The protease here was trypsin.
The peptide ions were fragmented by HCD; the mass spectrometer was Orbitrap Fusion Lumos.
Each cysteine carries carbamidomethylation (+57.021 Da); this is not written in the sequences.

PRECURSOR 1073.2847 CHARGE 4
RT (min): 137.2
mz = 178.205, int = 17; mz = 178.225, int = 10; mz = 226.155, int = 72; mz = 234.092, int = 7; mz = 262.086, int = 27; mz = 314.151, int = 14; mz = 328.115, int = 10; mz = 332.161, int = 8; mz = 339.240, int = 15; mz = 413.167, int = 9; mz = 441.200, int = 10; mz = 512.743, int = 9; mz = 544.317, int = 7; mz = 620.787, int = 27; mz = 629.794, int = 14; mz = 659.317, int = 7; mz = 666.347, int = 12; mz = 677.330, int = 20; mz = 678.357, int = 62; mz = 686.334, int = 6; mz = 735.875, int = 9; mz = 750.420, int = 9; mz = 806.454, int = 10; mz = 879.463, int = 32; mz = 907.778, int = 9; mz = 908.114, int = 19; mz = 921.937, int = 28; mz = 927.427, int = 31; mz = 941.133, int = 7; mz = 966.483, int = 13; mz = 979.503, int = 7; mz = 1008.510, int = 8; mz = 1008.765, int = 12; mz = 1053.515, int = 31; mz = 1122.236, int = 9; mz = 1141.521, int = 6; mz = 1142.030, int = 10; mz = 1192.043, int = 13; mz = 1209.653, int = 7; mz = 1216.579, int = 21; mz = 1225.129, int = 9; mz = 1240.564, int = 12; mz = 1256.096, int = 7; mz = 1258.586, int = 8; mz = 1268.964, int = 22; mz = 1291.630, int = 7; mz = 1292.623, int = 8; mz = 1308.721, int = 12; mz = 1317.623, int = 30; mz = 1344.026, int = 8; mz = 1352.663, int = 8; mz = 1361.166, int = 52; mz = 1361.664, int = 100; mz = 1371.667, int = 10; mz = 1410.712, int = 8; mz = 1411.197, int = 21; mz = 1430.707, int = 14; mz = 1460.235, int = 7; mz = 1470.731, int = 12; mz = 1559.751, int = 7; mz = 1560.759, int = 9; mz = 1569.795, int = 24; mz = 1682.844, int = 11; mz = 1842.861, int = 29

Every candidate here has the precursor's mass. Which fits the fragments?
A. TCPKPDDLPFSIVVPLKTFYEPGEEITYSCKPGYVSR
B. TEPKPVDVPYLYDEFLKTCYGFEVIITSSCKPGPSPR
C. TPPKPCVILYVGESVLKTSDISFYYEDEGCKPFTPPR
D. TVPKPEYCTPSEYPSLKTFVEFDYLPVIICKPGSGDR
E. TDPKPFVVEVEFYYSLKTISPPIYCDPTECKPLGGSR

Answer: A, TCPKPDDLPFSIVVPLKTFYEPGEEITYSCKPGYVSR.

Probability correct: 99%
Peaks accounted for: 1361.66 = y23^2 13C; 226.16 = internal-PK; 678.36 = y6; 1361.17 = y23^2; 927.43 = b8; 1053.52 = y9; 1317.62 = y11; 1842.86 = y16; 921.94 = y16^2; 620.79 = b11-H2O^2; 262.09 = b2; 1569.80 = b14; 1216.58 = y10; 677.33 = b12-H2O^2; 908.11 = y23^3 13C; 339.24 = internal-PLK; 629.79 = b11^2; 1430.71 = y12; 314.15 = internal-PFS-H2O; 966.48 = y8; 1192.04 = y20^2; 666.35 = internal-PKPDDL; 1470.73 = b13; 1240.56 = b11-H2O; 328.12 = internal-PDD; 441.20 = internal-PDDL; 1142.03 = y19^2 13C; 806.45 = y7; 1371.67 = b12; 512.74 = b9^2; 413.17 = internal-EPGE; 907.78 = y23^3; 1560.76 = y13 13C; 750.42 = internal-PLKTFY; 735.88 = b13^2; 1258.59 = b11; 1410.71 = y24^2; 332.16 = internal-PFS; 1352.66 = y23-NH3^2; 1256.10 = y21^2; 1460.24 = y25^2; 659.32 = y11^2; 544.32 = internal-PFSIV; 234.09 = a2; 1559.75 = y13; 686.33 = b12^2; 1141.52 = y19^2